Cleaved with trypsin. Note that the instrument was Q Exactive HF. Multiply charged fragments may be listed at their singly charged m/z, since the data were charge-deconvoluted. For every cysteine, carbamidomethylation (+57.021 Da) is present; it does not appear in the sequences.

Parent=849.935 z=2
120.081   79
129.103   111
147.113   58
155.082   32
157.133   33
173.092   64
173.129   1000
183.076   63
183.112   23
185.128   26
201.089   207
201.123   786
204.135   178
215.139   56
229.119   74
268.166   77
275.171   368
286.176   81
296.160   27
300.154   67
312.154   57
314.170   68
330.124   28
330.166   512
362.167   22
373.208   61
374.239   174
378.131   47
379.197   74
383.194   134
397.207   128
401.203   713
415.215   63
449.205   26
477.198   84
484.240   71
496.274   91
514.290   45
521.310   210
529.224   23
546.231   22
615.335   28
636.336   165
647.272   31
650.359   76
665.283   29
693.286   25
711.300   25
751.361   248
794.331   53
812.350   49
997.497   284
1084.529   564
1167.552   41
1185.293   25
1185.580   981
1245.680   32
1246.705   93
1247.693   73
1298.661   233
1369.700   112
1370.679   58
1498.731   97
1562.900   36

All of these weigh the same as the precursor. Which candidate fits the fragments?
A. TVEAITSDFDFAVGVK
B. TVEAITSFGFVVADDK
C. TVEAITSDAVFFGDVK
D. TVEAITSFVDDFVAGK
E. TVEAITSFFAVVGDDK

It's D: TVEAITSFVDDFVAGK.

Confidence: confident, 99%
Fragment matches: 120.081 -> immonium F; 129.103 -> y1-H2O+; 147.113 -> y1+; 157.133 -> internal AI-CO; 173.092 -> internal EA-CO; 173.129 -> a2+; 183.076 -> internal EA-H2O; 183.112 -> b2-H2O+; 185.128 -> internal AI; 201.089 -> internal EA; 201.123 -> b2+; 204.135 -> y2+; 215.139 -> internal IT; 229.119 -> internal VE; 268.166 -> internal AIT-H2O; 275.171 -> y3+; 286.176 -> internal AIT; 296.160 -> internal EAI-H2O; 300.154 -> internal VEA; 312.154 -> b3-H2O+; 314.170 -> internal EAI; 330.166 -> b3+; 373.208 -> a4+; 374.239 -> y4+; 378.131 -> internal DDF; 383.194 -> b4-H2O+; 401.203 -> b4+; 449.205 -> internal SFVD; 477.198 -> internal FVDD; 496.274 -> b5-H2O+; 514.290 -> b5+; 521.310 -> y5+; 615.335 -> b6+; 636.336 -> y6+; 751.361 -> y7+; 997.497 -> y9+; 1084.529 -> y10+; 1185.580 -> y11+; 1298.661 -> y12+; 1369.700 -> y13+; 1498.731 -> y14+